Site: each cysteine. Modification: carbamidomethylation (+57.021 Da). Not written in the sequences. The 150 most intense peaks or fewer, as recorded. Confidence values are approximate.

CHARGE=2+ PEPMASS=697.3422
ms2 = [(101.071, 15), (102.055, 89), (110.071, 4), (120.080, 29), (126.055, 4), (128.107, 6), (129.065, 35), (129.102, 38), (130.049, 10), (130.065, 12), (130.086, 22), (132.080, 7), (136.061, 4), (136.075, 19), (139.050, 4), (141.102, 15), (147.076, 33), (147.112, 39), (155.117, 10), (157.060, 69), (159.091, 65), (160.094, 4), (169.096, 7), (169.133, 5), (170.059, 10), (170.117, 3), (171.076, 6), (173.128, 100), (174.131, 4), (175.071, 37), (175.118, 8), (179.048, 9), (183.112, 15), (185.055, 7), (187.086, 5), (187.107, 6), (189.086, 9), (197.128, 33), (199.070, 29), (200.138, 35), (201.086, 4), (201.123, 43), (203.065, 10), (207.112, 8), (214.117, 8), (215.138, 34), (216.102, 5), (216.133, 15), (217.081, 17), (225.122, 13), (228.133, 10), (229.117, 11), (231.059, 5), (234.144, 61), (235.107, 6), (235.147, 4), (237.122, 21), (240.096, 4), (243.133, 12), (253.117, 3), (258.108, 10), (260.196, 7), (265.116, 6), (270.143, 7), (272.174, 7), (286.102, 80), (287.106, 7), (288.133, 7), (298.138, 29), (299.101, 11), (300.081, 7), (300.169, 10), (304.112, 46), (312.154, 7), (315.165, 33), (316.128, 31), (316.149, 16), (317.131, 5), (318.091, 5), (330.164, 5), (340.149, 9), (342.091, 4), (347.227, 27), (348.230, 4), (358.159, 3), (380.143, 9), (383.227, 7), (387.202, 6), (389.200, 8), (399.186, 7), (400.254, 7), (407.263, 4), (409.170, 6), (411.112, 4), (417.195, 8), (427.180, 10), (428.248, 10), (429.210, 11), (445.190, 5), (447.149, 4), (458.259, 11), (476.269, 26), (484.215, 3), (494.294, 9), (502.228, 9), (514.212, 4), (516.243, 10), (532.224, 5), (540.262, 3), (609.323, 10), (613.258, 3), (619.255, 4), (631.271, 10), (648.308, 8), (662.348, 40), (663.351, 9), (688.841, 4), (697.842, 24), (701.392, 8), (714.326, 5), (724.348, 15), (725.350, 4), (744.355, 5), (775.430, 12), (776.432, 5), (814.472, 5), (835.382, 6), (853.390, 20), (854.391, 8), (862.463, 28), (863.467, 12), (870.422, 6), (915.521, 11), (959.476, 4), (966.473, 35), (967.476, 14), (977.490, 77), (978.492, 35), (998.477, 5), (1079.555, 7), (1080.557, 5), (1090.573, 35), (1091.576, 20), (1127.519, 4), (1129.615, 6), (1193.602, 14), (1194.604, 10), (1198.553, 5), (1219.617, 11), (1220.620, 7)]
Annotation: imm. E = 102.055, y1-H2O = 129.102, y1-NH3 = 130.086, a2 = 147.076, y1 = 147.112, b2-H2O = 157.060, imm. W = 159.091, imm. W 13C = 160.094, b2 = 175.071, y2-H2O = 216.133, y2 = 234.144, y2 13C = 235.147, b3-H2O = 286.102, b3-H2O 13C = 287.106, internal-IDS-H2O = 298.138, b3 = 304.112, internal-SEI-H2O = 312.154, internal-IDS = 316.149, internal-SEI = 330.164, internal-EID-H2O = 340.149, y3 = 347.227, y3 13C = 348.230, internal-EID = 358.159, internal-SLW = 387.202, a4 = 389.200, b4-H2O = 399.186, b4 = 417.195, internal-LWE = 429.210, internal-SEID = 445.190, y4-H2O = 458.259, y4 = 476.269, internal-DSLW = 502.228, b5-H2O = 514.212, internal-SLWE = 516.243, b5 = 532.224, b6 = 619.255, y5 = 662.348, y5 13C = 663.351, b7-H2O = 714.326, y6 = 775.430, y6 13C = 776.432, y7 = 862.463, y7 13C = 863.467, y8-H2O = 959.476, y8 = 977.490, y8 13C = 978.492, y9 = 1090.573, y9 13C = 1091.576, y10 = 1219.617, y10 13C = 1220.620
ID: SSEIDSLWEISK
Assignment confidence: 90%
Competing matches: nothing close
Formula: C61H96N14O23
Error: -5.3 ppm
Intensity explained: 49%
Taxon: Brugia malayi
Precursor neutral mass: 1392.670 Da
Order not shown by the fragments: none

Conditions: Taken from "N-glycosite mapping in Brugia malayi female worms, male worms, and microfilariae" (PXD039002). This one is from Brugia malayi. Recorded for this sample: material: microfilariae; time: microfilariae; treatment: PNGase F deglycosylation in 18O water; extract: total tryptic peptides (no enrichment). Protease for the digest: trypsin. Spectra were recorded on Q Exactive using HCD fragmentation.